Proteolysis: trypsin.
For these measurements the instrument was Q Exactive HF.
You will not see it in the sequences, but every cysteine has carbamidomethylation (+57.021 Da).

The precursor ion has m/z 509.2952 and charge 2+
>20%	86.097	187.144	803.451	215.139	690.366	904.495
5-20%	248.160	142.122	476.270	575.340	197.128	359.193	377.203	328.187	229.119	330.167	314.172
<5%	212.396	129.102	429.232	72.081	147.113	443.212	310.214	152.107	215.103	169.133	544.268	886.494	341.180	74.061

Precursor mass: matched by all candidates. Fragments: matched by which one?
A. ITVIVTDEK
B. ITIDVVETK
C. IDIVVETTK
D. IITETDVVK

The answer is ITIDVVETK, option B.

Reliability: 0.99
Interpreted peaks:
m/z 86.097: immonium L/I
m/z 187.144: a2+
m/z 803.451: y7+
m/z 215.139: b2+
m/z 690.366: y6+
m/z 904.495: y8+
m/z 248.160: y2+
m/z 476.270: y4+
m/z 575.340: y5+
m/z 197.128: b2-H2O+
m/z 359.193: y3-H2O+
m/z 377.203: y3+
m/z 328.187: internal IDV
m/z 229.119: internal ID
m/z 330.167: internal TID
m/z 314.172: internal DVV
m/z 129.102: y1-H2O+
m/z 429.232: internal TIDV
m/z 72.081: immonium V
m/z 147.113: y1+
m/z 443.212: internal DVVE
m/z 310.214: b3-H2O+
m/z 215.103: internal DV
m/z 886.494: y8-H2O+
m/z 74.061: immonium T